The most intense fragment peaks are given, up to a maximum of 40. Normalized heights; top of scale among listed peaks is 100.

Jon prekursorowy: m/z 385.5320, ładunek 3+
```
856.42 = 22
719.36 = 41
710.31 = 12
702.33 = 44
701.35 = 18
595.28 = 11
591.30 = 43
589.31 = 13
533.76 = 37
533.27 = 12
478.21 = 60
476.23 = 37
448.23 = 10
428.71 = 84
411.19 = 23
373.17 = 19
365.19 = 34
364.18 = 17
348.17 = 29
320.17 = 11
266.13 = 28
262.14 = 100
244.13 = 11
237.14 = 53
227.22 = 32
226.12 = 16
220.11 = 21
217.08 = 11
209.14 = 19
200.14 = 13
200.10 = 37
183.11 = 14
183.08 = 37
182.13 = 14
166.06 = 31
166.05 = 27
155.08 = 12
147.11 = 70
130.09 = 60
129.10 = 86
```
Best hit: AQVHQLSEDK
Certainty: near certain, 99%
Lower-ranked matches: none
Modifications: none | Chemical formula: C48H79N15O18 | Theoretical neutral mass: 1153.5728 Da | Precursor mass error: +1.2 ppm | Share of listed intensity explained: 73% | From protein: Tudor domain-containing protein 7A (tdrd7a, A6NAF9) | Organism: Danio rerio | Observed mass: 1153.574 Da
Fragment annotation: 262.14 (y2), 129.10 (y1-H2O), 428.71 (y7²⁺), 147.11 (y1), 130.09 (y1-NH3), 478.21 (y4), 237.14 (int VH), 702.33 (y6-NH3), 591.30 (y5), 719.36 (y6), 533.76 (y9-NH3²⁺), 200.10 (b2), 183.08 (b2-NH3), 365.19 (int QVH), 266.13 (int HQ), 856.42 (y7), 373.17 (y3-H2O), 209.14 (int VH-CO), 701.35 (y6-H2O), 533.27 (y9-H2O²⁺), 244.13 (y2-H2O), 217.08 (int SE)

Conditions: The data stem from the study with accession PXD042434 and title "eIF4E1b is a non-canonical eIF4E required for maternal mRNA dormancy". Organism(s): Danio rerio. Protease for the digest: trypsin. Ion dissociation was performed by HCD.